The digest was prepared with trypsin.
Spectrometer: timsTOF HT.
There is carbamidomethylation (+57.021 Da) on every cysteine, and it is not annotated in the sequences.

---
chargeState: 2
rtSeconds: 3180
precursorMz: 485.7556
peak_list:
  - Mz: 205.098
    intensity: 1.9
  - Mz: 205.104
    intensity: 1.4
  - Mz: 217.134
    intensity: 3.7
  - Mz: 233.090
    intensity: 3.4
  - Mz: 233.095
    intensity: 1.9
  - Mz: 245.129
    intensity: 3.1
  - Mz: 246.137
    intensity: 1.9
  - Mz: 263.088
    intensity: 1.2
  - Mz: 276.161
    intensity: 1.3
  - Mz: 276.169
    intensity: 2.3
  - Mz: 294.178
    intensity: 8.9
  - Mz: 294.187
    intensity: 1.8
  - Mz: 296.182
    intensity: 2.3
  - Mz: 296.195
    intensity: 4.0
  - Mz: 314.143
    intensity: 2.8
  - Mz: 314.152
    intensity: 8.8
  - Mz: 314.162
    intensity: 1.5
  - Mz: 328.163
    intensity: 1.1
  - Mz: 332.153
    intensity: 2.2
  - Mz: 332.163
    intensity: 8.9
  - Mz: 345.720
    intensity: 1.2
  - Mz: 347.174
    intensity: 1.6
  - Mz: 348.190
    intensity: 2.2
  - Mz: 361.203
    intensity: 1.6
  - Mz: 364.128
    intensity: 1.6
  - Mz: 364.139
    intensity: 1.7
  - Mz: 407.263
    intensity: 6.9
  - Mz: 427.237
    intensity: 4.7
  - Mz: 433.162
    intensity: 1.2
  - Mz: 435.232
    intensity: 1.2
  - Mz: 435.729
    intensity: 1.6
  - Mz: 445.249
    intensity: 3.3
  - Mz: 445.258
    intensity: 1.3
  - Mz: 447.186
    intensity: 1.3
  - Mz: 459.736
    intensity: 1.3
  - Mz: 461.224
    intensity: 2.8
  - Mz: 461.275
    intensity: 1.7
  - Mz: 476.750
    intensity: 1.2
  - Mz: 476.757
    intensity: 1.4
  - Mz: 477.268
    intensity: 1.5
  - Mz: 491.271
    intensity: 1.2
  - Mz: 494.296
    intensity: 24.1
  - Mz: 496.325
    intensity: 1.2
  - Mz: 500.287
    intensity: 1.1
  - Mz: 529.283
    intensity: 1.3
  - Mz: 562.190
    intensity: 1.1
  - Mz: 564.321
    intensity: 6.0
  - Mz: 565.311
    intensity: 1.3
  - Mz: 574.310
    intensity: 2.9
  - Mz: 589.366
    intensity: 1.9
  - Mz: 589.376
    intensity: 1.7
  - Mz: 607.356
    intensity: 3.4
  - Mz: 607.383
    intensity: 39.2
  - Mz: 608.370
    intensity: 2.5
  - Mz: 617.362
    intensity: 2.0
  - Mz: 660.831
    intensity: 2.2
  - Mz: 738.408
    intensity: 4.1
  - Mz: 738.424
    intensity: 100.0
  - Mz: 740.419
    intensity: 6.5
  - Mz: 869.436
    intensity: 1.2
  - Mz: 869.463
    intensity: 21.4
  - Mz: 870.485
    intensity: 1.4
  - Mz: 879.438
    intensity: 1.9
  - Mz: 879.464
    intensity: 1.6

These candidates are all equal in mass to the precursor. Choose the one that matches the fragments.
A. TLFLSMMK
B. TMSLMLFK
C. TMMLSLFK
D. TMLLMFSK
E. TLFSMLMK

Option C, TMMLSLFK.

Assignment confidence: high
Matched peaks: 294.178 [y2], 407.263 [y3], 494.296 [y4], 607.383 [y5], 738.424 [y6], 869.463 [y7], 435.232 [y7++], 233.095 [b2], 364.139 [b3], 276.169 [y2-H2O], 477.268 [y4-NH3], 589.366 [y5-H2O], 361.203 [y6-NH3++], 205.098 [a2], 476.750 [p-H2O++], 217.134 [int(ML-CO)], 245.129 [int(ML)], 263.088 [int(MM)], 314.152 [int(MLS-H2O)], 332.163 [int(MLS)], 348.190 [int(SLF)], 445.249 [int(MLSL)], 461.275 [int(LSLF)]